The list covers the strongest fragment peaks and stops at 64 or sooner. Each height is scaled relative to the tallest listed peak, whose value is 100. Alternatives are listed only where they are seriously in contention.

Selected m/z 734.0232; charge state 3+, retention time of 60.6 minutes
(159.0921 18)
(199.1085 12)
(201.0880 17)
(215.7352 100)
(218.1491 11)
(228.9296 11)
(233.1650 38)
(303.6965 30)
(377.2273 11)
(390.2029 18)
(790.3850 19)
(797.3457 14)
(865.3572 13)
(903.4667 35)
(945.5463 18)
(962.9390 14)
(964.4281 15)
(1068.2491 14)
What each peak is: {"218.1491": "y2", "790.3850": "y8", "903.4667": "y9", "962.9390": "y18(2+)", "797.3457": "b7", "159.0921": "imm(W)"}
Candidates:
  KFGEDGYWGEKLDVEASAAK 90%
Formula: C99H146N24O33
Intensity explained: 27%
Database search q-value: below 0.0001
Protein match: Pyruvate kinase (pyk, A0AAX1K3G1)
Precursor neutral mass: 2199.048 Da

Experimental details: The specimen is from Streptococcus mutans serotype C. Sample conditions: material: cytoplasmic membrane; medium: Terleckyj defined medium; genotype: sfp deletion. The enzyme used for digestion was trypsin. Recorded on Q Exactive HF.